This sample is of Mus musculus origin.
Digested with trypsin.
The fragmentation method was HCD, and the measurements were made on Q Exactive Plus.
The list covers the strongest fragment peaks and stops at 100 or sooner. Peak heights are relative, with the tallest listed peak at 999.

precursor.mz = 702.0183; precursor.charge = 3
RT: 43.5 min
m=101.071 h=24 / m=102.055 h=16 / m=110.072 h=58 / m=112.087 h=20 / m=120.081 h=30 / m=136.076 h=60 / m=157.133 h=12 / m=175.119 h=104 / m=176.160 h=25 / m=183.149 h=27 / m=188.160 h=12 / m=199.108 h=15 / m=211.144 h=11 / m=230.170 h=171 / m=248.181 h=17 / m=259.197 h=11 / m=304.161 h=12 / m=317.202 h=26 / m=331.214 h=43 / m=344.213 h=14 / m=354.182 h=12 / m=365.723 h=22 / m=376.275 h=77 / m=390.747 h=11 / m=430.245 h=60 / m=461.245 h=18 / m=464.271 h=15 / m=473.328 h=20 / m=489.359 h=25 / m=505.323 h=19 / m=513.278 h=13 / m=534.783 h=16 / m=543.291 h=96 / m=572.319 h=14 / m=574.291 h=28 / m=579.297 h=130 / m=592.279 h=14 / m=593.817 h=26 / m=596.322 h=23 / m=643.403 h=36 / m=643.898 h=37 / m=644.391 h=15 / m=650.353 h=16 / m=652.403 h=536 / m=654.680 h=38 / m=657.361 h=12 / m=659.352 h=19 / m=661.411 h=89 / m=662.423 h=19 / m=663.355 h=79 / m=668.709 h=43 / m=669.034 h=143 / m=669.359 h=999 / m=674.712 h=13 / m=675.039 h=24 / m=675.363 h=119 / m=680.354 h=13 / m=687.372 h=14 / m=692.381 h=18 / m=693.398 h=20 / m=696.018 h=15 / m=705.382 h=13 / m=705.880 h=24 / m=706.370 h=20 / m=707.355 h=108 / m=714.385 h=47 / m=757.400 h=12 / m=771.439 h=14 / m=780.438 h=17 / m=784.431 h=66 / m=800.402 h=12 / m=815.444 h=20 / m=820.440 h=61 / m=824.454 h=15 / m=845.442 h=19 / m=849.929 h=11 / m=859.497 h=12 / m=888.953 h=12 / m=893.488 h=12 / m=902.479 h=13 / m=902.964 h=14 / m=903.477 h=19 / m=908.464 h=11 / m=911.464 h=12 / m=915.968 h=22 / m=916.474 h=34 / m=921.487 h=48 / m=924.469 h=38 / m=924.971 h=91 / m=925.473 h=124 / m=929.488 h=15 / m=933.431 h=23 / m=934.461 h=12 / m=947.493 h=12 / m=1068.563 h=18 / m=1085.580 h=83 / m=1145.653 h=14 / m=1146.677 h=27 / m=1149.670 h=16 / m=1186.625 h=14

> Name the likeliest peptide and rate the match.
(tmt)-SFDQLTPEES(ph)K(tmt)ER - very high, 99%

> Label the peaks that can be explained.
  175.119 y1 +R
  304.161 y2 +E
  331.214 y3(2+) +K(tmt)
  592.279 y7(2+)
  317.202 b1 +(tmt)-S
  464.271 b2 +F
  579.297 b3 +D
  707.355 b4 +Q
  820.440 b5 +L
  921.487 b6 +T
  643.403 y3-18
  644.391 y3-17
  365.723 y4-98(2+)
  430.245 y5-98(2+)
  1085.580 y7-98
  543.291 y7-98(2+)
  1186.625 y8-98
  593.817 y8-98(2+)
  650.353 y9-98(2+)
  714.385 y10-98(2+)
  845.442 y12-98(2+)
  903.477 b6-18
  916.474 b12-98(2+)
  893.488 a6
  669.359 prec-98(3+)
  696.018 prec-18(3+)
  199.108 internal-TP
  101.071 imm Q
  102.055 imm E
  112.087 imm R-17
  120.081 imm F
  230.170 cleaved tag

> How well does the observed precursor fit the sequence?
Compared with the calculated m/z (702.0170), the error amounts to +1.9 ppm.

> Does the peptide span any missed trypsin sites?
It contains 1, located after K11.

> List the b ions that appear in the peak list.
b1, b2, b3, b4, b5 and b6.

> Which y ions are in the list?
y1, y2, y3 and y7.